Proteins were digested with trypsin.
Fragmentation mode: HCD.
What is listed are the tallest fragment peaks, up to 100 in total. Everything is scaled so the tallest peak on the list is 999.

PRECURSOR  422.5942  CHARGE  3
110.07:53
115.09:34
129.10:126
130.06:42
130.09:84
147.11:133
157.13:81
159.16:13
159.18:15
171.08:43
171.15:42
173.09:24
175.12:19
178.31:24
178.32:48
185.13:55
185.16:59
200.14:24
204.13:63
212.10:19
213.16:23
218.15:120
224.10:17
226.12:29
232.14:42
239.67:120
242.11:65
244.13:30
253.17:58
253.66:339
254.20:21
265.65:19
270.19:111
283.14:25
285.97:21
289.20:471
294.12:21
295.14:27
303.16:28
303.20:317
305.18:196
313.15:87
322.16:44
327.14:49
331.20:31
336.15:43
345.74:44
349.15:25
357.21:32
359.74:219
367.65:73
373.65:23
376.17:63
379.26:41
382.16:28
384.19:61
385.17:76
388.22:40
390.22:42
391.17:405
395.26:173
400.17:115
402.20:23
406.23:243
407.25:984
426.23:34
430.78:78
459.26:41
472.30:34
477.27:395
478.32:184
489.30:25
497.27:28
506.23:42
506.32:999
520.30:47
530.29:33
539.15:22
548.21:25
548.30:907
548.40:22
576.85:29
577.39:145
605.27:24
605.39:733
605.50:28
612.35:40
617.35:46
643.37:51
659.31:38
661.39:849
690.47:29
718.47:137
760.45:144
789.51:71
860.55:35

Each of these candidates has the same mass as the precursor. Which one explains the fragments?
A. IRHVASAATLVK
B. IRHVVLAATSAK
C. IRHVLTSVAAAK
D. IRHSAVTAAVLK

B = IRHVVLAATSAK.

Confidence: high, 99%
Peak identities:
| m/z | ion |
|---|---|
| 110.07 | imm(H) |
| 129.10 | y1-H2O |
| 130.09 | y1-NH3 |
| 147.11 | y1 |
| 157.13 | internal LA-CO |
| 173.09 | internal AT |
| 185.13 | internal LA |
| 185.16 | internal VL-CO |
| 200.14 | y2-H2O |
| 204.13 | b3++ |
| 213.16 | internal VL |
| 218.15 | y2 |
| 226.12 | internal AAT-H2O |
| 244.13 | internal AAT |
| 253.17 | b2-NH3 |
| 253.66 | b4++ |
| 265.65 | y6-H2O++ |
| 270.19 | b2 |
| 303.20 | b5++ |
| 305.18 | y3 |
| 331.20 | y7++ |
| 357.21 | internal LAAT |
| 359.74 | b6++ |
| 379.26 | a3 |
| 388.22 | y4-H2O |
| 390.22 | b3-NH3 |
| 395.26 | b7++ |
| 406.23 | y4 |
| 407.25 | b3 |
| 430.78 | b8++ |
| 459.26 | y5-H2O |
| 472.30 | b9-H2O++ |
| 477.27 | y5 |
| 478.32 | a4 |
| 489.30 | b4-NH3 |
| 506.32 | b4 |
| 530.29 | y6-H2O |
| 548.30 | y6 |
| 576.85 | y11++ |
| 577.39 | a5 |
| 605.39 | b5 |
| 643.37 | y7-H2O |
| 661.39 | y7 |
| 690.47 | a6 |
| 718.47 | b6 |
| 760.45 | y8 |
| 789.51 | b7 |
| 860.55 | b8 |